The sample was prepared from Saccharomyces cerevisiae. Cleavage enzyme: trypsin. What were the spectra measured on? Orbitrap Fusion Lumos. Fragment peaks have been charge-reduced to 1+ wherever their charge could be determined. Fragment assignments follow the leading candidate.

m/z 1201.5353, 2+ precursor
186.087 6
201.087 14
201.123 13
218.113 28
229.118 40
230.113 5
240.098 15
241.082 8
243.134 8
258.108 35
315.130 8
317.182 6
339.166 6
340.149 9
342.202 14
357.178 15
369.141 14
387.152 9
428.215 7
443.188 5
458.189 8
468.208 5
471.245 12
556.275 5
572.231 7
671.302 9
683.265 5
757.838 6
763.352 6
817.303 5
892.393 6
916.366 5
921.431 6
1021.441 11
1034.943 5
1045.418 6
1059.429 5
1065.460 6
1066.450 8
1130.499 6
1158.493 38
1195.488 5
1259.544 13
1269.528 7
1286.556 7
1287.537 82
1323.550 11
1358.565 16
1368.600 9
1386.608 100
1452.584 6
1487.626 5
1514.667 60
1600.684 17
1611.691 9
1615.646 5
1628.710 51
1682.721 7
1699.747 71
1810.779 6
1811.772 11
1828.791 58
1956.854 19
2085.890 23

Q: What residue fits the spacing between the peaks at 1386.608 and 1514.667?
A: The residue matching the gap of 128.059 is glutamine (Q), residue mass 128.059.

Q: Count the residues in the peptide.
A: A total of 20 residues.

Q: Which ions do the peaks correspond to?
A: y2+ (218.11) | y3+ (317.18) | b2+ (229.12) | b3+ (342.20) | b4+ (471.25) | b6+ (763.35) | b7+ (892.39) | b8+ (1021.44) | b9+ (1158.49) | b10+ (1287.54) | b11+ (1386.61) | b12+ (1514.67) | b12++ (757.84) | b13+ (1628.71) | b14+ (1699.75) | b15+ (1828.79) | b16+ (1956.85) | b17+ (2085.89) | y2-NH3+ (201.09) | y4-H2O+ (428.22) | y5-H2O+ (556.28) | b10-H2O+ (1269.53) | b11-H2O+ (1368.60) | b13-NH3+ (1611.69) | b14-NH3+ (1682.72) | b15-H2O+ (1810.78) | b15-NH3+ (1811.77) | b17-NH3++ (1034.94) | a2+ (201.12) | a9+ (1130.50) | a10+ (1259.54) | int NA (186.09) | int EQ-CO (230.11) | int EQ-H2O (240.10) | int EI (243.13) | int EQ (258.11) | int NAE (315.13) | int EVQ-H2O (339.17) | int EVQ (357.18) | int EQE-H2O (369.14) | int EQE (387.15) | int QNAE (443.19) | int AEQE (458.19)

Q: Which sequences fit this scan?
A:
1. VEIEYEEEHEVQNAEQEVAQ - 99%

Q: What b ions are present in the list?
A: b2, b3, b4, b6, b7, b8, b9, b10, b11, b12, b13, b14, b15, b16 and b17.

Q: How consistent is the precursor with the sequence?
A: The mass error is +0.1 ppm, as the calculated m/z is 1201.5351.